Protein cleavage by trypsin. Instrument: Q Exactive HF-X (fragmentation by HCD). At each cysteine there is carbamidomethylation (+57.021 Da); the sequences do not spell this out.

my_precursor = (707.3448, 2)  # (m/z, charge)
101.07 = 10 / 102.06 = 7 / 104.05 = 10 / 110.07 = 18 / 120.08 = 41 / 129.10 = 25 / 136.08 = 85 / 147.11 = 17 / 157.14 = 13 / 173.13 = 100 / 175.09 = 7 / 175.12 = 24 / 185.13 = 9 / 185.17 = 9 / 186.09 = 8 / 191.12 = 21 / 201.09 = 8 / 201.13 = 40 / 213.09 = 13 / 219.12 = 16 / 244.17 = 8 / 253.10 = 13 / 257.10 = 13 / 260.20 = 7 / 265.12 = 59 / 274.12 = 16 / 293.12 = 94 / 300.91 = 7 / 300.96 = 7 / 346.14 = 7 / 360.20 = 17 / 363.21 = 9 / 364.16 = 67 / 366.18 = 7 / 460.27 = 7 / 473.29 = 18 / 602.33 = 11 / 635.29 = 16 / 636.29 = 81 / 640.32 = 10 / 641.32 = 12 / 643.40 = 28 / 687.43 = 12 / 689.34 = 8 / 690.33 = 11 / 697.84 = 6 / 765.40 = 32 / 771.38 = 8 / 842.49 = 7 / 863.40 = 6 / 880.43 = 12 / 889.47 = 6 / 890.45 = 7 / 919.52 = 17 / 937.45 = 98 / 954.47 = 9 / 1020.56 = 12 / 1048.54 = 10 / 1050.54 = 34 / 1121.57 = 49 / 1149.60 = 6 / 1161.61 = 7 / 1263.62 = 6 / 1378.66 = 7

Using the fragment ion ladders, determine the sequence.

Precursor: m/z 707.3448; charge: 2+; neutral mass: 1412.675 Da.

y ladder, starting at 19.018 for water plus a proton, read from the C-terminus:
y1 175.12: +156.10 = R
y3 360.20: +185.08 = perhaps A + N, or G + Q (order unknown)
y4 473.29: +113.09 = L/I
y5 602.33: +129.04 = E
y6 765.40: +163.07 = Y
y7 880.43: +115.03 = D
y8 937.45: +57.02 = G
y9 1050.54: +113.09 = L/I
y10 1121.57: +71.03 = A
Gap from the last y ion to MH+: 292.11 = perhaps E + Y (order unknown)

b series, N-terminal residue first, counted from a proton (1.007):
b2 293.12: +292.11 = perhaps E + Y (order unknown)
b3 364.16: +71.04 = A

Result: [292.11 Da]ALGDYEL[185.08 Da]R, incomplete where a mass is shown. Mass does not tell L from I, so L stands for either.

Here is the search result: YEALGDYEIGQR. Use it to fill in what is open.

The gap of 292.11 is YE, calculated 292.106.
The gap of 185.08 is GQ, calculated 185.080.
Whole peptide: calculated 1412.657 Da, measured 1412.675.

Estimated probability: 99%
Fragment matches: 101.07 -> imm Q, 102.06 -> imm E, 136.08 -> imm Y, 157.14 -> int. AL-CO, 175.12 -> y(1), 185.13 -> int. AL, 186.09 -> int. GQ, 265.12 -> a(2), 293.12 -> b(2), 360.20 -> y(3), 364.16 -> b(3), 473.29 -> y(4), 602.33 -> y(5), 765.40 -> y(6), 863.40 -> y(7)-NH3, 880.43 -> y(7), 937.45 -> y(8), 1050.54 -> y(9), 1121.57 -> y(10)